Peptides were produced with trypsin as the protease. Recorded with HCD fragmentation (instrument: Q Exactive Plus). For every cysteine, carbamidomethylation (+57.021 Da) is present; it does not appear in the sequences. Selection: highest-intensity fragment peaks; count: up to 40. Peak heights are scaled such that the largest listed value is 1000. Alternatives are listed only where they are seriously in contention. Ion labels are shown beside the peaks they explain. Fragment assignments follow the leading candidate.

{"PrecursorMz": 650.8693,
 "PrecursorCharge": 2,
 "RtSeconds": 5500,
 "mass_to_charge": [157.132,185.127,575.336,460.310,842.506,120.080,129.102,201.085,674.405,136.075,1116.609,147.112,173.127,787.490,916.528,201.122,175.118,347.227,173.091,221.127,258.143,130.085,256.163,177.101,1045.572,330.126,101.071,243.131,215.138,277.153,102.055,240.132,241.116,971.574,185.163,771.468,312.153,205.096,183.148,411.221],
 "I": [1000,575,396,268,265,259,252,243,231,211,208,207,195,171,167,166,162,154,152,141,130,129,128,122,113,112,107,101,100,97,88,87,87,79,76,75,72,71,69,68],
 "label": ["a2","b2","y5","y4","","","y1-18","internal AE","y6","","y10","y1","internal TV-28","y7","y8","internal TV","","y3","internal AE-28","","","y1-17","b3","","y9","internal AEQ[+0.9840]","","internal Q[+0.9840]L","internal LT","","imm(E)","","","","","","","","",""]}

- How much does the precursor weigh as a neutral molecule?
  It is 1299.724 Da, since (m/z − 1.00728) × 2 gives that value.

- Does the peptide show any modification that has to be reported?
  Yes, it carries deamidation on Q5 and deamidation on N8.

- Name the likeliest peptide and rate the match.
  * AIAEQ[+0.9840]LVN[+0.9840]LTVK (secure)

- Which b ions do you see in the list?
  b2 and b3.

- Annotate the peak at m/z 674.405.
  That's y6 at m/z 674.405, in other words the last 6 residues (VNLTVK), charge 1+.

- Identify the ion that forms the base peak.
  The m/z 157.132 peak is a2, meaning the first 2 residues (AI), charge 1+, minus CO.